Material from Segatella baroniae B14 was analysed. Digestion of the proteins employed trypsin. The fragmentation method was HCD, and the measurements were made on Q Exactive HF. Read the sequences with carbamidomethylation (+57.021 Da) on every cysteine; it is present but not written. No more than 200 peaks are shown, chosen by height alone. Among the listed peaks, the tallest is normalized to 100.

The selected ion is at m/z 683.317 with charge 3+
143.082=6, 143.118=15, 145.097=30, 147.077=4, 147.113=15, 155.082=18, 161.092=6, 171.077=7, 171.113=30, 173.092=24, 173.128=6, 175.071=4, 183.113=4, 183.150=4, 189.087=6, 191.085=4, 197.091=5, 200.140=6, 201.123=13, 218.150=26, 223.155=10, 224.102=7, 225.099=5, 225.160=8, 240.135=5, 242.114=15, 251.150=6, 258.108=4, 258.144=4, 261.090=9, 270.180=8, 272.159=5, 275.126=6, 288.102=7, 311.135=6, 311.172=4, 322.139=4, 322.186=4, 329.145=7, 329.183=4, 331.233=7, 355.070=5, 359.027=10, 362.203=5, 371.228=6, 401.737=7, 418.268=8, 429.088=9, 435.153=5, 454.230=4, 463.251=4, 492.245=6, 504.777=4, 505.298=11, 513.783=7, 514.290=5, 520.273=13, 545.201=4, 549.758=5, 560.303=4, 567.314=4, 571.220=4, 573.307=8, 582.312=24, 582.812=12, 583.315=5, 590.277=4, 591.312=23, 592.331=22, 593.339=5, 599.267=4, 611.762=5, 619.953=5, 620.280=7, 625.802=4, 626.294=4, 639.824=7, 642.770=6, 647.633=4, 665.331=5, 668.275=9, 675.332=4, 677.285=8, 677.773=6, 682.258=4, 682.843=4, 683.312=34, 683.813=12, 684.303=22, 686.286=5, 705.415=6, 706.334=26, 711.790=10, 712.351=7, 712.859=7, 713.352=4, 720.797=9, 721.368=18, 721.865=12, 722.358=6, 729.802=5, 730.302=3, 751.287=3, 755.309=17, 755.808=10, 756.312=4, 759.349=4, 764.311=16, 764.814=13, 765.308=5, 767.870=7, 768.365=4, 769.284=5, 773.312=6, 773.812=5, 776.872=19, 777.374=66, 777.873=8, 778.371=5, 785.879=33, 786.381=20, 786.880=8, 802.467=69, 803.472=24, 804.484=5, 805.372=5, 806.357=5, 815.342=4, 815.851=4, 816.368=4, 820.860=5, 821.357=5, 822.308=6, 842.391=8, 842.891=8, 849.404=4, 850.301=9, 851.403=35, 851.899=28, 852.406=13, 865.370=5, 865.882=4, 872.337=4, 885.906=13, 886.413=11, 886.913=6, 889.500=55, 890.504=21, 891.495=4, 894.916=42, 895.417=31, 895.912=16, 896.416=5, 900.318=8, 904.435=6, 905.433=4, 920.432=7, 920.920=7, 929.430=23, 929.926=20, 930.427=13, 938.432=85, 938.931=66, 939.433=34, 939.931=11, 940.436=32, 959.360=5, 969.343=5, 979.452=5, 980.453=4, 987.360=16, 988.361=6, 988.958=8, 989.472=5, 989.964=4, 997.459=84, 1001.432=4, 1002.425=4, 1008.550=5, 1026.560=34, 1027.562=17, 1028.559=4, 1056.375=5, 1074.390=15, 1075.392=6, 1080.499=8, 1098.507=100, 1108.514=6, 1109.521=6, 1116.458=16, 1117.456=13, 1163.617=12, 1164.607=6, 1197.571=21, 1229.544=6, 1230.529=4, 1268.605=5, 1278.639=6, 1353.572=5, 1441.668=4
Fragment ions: 938.432 -> y17^2; 802.467 -> y8; 938.931 -> y17^2 iso1; 889.500 -> y9; 894.916 -> y16^2; 851.403 -> y15^2; 939.433 -> y17^2 iso2; 1026.560 -> y10; 785.879 -> y14^2; 895.417 -> y16^2 iso1; 145.097 -> a2; 851.899 -> y15^2 iso1; 218.150 -> y2; 173.092 -> b2; 582.312 -> y11^2; 803.472 -> y8 iso1; 929.430 -> y17-H2O^2; 592.331 -> y6; 890.504 -> y9 iso1; 786.381 -> y14^2 iso1; 929.926 -> y17-H2O^2 iso1; 776.872 -> y14-H2O^2; 155.082 -> b2-H2O; 1027.562 -> y10 iso1; 895.912 -> y16^2 iso2; 242.114 -> b3-H2O; 147.113 -> y1; 852.406 -> y15^2 iso2; 930.427 -> y17-H2O^2 iso2; 885.906 -> y16-H2O^2; 201.123 -> y2-NH3; 582.812 -> y11^2 iso1; 1163.617 -> y11; 886.413 -> y16-H2O^2 iso1; 505.298 -> y5; 939.931 -> y17^2 iso3; 261.090 -> int ME; 842.891 -> y15-H2O^2 iso1; 988.958 -> y18^2; 786.880 -> y14^2 iso2; 573.307 -> y11-H2O^2; 842.391 -> y15-H2O^2; 418.268 -> y4; 639.824 -> y12^2; 712.351 -> y13-H2O^2; 513.783 -> y10^2; 331.233 -> y3; 712.859 -> y13-H2O^2 iso1; 171.077 -> int TS-H2O; 329.145 -> b4-H2O; 401.737 -> y8^2; 705.415 -> y7; 275.126 -> int HH; 886.913 -> y16-H2O^2 iso2; 1278.639 -> y12; 161.092 -> int TS-CO; 200.140 -> y2-H2O; 189.087 -> int TS; 272.159 -> int SIA; 514.290 -> y10^2 iso1; 896.416 -> y16^2 iso3; 1008.550 -> y10-H2O; 593.339 -> y6 iso1; 435.153 -> int SSME; 225.099 -> int HS; 583.315 -> y11^2 iso2; 1028.559 -> y10 iso2; 545.201 -> int EYDH; 147.077 -> int SS-CO; 571.220 -> b10-H2O^2; 504.777 -> y10-H2O^2; 175.071 -> int SS
Top candidate: ATSSMEYDHHSPLSSSIAK
Assignment confidence: secure
Modified residues: none; Chemical formula: C86H134N24O32S; Calculated mass: 2046.9317 Da; Intensity explained: 50%; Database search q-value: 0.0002; Protein: Elongation factor G (fusA, D8E063); Protein positions: 673-691